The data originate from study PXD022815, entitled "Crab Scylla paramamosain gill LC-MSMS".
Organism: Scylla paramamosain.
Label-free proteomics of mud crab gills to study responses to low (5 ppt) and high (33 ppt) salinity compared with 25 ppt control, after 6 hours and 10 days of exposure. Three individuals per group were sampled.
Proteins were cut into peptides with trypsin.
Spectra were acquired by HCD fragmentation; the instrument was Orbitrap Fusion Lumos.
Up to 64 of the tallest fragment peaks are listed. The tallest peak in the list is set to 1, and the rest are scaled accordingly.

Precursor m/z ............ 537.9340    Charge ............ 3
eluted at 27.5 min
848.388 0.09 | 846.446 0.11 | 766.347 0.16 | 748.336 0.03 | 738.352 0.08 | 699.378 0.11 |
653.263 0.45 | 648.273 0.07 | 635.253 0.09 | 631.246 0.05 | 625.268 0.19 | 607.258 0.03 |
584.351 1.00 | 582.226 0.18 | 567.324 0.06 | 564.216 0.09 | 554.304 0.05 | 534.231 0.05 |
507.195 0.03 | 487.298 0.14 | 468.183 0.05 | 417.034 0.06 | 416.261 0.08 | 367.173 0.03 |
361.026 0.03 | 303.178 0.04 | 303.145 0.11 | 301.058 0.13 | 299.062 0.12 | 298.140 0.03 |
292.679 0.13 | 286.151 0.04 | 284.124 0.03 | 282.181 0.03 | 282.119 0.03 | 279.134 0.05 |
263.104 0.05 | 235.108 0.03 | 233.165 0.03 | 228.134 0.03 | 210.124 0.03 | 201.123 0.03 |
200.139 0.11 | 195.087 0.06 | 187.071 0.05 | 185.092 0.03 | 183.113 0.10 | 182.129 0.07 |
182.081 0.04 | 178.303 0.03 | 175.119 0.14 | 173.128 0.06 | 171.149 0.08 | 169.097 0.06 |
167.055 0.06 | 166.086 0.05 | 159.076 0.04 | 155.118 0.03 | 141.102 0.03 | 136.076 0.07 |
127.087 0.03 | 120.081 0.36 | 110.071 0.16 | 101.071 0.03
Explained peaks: Q immonium at 101.071; H immonium at 110.071; F immonium at 120.081; internal-PA-CO at 141.102; internal-GE-CO at 159.076; internal-PA at 169.097; y1 at 175.119; internal-GE at 187.071; b2 at 195.087; b6(2+) at 263.104; b3 at 282.119; internal-PAL at 282.181; internal-DPA at 284.124; y2-NH3 at 286.151; y5(2+) at 292.679; y2 at 303.178; y3 at 416.261; b5 at 468.183; y4 at 487.298; b6-H2O at 507.195; b7-H2O at 564.216; y5-NH3 at 567.324; b7 at 582.226; y5 at 584.351; a8 at 625.268; b8-H2O at 635.253; b8 at 653.263; y6 at 699.378; a9 at 738.352; b9-H2O at 748.336; b9 at 766.347; y7 at 846.446
Sequence: HGSGEGGALFDPALQR
P(correct): 99%
PTMs: none
Error: +0.0 ppm
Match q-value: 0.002
Measured neutral mass: 1610.780 Da